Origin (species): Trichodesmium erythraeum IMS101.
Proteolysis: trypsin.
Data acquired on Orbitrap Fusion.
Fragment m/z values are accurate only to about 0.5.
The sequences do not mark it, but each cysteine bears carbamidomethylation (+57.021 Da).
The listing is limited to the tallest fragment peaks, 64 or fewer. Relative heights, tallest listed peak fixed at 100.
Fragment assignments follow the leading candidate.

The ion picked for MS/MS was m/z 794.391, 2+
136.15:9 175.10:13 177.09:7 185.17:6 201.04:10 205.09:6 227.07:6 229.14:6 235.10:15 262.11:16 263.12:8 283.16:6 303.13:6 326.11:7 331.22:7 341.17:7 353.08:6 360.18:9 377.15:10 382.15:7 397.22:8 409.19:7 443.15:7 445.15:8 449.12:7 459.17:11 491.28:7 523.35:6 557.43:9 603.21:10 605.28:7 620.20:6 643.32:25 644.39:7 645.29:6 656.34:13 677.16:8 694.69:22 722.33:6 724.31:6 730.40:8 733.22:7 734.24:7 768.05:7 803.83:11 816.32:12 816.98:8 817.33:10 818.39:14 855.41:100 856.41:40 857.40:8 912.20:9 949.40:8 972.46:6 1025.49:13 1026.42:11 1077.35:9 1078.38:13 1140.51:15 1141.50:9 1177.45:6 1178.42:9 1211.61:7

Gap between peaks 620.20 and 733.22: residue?
A gap of 113.02 fits leucine or isoleucine (L/I), residue mass 113.08.

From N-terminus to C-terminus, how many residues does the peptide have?
A total of 15 residues.

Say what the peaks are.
{"y1 +R": 175.10, "y3 +AN": 360.18, "y4 +V": 459.17, "y6 +LA": 643.32, "y8 +PD": 855.41, "y10 +GI": 1025.49, "y11 +D": 1140.51, "y12 +A": 1211.61, "b3 +DFN": 377.15, "b6 +ADG": 620.20, "b7 +I": 733.22, "b6-NH3": 603.21, "a2": 235.10, "y6+i": 644.39, "y8+i": 856.41, "y11+i": 1141.50}

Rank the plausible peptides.
1. DFNADGIPDLAVANR, 99%

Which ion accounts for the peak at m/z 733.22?
m/z 733.22 is assigned as b7, that is, the first 7 residues (DFNADGI), charge 1+.